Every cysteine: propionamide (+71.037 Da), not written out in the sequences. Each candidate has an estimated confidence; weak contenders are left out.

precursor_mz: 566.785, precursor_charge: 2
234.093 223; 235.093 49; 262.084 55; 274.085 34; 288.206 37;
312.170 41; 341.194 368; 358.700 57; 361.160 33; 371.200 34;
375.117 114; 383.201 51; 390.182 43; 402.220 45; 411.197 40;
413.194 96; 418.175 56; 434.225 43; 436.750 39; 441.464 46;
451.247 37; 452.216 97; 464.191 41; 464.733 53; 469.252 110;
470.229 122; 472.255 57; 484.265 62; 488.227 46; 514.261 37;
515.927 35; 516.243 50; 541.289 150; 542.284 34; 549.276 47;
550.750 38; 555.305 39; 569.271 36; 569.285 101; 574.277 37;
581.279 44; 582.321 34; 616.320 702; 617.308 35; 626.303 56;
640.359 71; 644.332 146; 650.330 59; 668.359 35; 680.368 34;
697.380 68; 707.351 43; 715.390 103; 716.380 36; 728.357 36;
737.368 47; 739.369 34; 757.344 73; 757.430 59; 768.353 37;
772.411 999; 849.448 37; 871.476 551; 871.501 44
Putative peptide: SCVGVFQHGK (secure)
Modified residues: only the fixed ones
Molecular formula: C49H77N15O14S
Calculated monoisotopic mass: 1131.5495 Da
Explained intensity: 54%
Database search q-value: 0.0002
Neutral mass: 1131.555 Da
Specificity: one end was not made by the enzyme
Identified fragments:
234.093 → a2
262.084 → b2
341.194 → y3
390.182 → a4
413.194 → internal FQH
418.175 → b4
469.252 → y4
616.320 → y5
715.390 → y6
772.411 → y7
871.476 → y8

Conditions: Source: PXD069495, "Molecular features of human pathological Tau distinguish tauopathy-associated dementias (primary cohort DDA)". The origin of the sample is Homo sapiens. The sample: material: cerebral cortex; clinical group: Alzheimer disease; extract: sarkosyl-insoluble fraction. Digestion of the proteins employed trypsin. The data come from timsTOF Pro.